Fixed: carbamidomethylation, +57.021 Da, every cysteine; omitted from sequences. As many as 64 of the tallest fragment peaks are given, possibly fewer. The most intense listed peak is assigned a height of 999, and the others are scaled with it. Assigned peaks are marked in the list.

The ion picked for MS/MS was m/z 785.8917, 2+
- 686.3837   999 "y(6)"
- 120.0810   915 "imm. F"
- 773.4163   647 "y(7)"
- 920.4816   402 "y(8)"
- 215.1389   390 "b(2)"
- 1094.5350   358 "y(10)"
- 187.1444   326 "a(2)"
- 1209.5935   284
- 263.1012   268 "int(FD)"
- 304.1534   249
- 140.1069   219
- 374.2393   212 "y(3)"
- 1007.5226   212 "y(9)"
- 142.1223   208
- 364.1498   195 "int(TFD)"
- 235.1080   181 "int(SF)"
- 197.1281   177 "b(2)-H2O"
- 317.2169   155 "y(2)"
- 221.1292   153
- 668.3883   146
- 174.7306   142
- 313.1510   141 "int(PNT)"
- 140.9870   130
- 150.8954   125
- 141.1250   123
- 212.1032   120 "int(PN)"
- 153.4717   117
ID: LTFDSSFSPNTGK[+42.0106]K (strong, 95%); or LTFDSSFSPNTGKK[+42.0106] (very weak, 5%)
These differ only in where the modification sits.
PTMs: acetylation on K13; Monoisotopic mass: 1569.7675 Da; Mass error: +0.9 ppm; Explained intensity: 75%; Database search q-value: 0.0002; Organism: Mus musculus; Measured neutral mass: 1569.769 Da; Order not shown by the fragments: L1-T2, F3-D4, P9-T11, K13-K14

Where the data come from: Sample from Mus musculus. Sample conditions: strain: 3T3-L1; material: differentiating adipocyte cells; extract: acetyl-lysine peptide immunoaffinity enrichment. The proteins were cleaved with trypsin. Instrument | Q Exactive HF.